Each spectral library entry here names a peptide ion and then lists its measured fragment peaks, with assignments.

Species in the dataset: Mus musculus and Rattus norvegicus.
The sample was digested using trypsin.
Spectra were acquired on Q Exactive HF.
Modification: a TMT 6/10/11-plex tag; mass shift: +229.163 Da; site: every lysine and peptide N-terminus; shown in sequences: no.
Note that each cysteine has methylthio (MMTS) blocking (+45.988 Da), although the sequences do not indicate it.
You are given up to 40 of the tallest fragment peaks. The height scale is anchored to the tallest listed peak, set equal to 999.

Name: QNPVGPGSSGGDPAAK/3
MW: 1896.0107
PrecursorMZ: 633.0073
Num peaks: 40
110.071 144
120.080 345
136.075 117
141.101 109 internal-PA-CO
155.081 143 internal-GP
169.096 100 internal-PA
173.149 98
175.118 102
188.159 90
212.102 55 internal-NP
230.169 999 whole tag
233.163 201
281.123 92
308.203 307 y4^2+
330.231 190 a1
358.226 408 b1
376.273 526 y1
444.274 176 a2
447.310 538 y2
472.269 802 b2
474.769 259
490.315 93
504.332 118
518.347 350 y3
553.354 60
558.213 101
569.320 208 b3
575.367 117
601.876 175
615.233 120
615.399 985 y4
640.393 172 a4
653.378 135
668.389 610 b4
690.394 139
725.412 362 b5
730.424 96 y5
844.465 134 y7
851.477 56
1282.620 161 b12
Probability correct: 99%

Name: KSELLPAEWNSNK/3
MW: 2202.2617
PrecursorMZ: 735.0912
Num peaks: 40
110.071 154
120.080 120
136.075 122
141.101 93 internal-PA-CO
159.091 139 immonium W
169.096 108 internal-PA
175.118 119
188.159 90
230.169 999 whole tag
273.210 82
298.138 68 internal-PAE
301.205 180
301.241 62
329.236 81
376.274 208 y1
388.255 180
402.252 218 b3^2+
432.246 114
444.263 112
444.797 131
458.794 211 b4^2+
490.317 69 y2
515.336 359 b5^2+
577.347 216 y3
587.805 122 y8^2+
599.379 126 b7^2+
650.138 73
663.901 164 b8^2+
674.369 75 y4-NH3
691.388 169 y4
703.373 63
729.419 92 precursor-NH3^3+
803.499 104 b3
877.465 104 y5
916.584 100 b4
1024.072 65
1029.666 168 b5
1174.599 177 y8
1310.621 68
1311.688 83
Probability correct: 99%

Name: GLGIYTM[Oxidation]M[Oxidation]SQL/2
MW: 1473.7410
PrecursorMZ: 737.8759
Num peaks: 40
120.080 135
136.075 428 immonium Y
167.080 114
188.159 125
197.127 103
216.097 122 internal-SQ
230.169 851 whole tag
231.079 92 internal-TM[Oxidation]-H2O
242.148 209 y2-H2O
243.132 166 y2-NH3
249.089 98 internal-TM[Oxidation]
273.211 116
287.190 279 b1
295.076 96 internal-M[Oxidation]M[Oxidation]
329.236 107
345.195 187
372.278 278 a2
376.273 87
400.273 400 b2
408.741 169
416.231 188
457.294 999 b3
473.326 94
482.259 209
529.315 88
542.383 549 a4
557.347 81
570.378 916 b4
704.904 113
705.397 318
705.454 89
733.440 722 b5
758.428 81
816.474 232 b6-H2O
834.487 407 b6
870.405 81
900.521 84
917.526 110 b7-CH4SO
981.520 280 b7
1317.770 91
Probability correct: 99%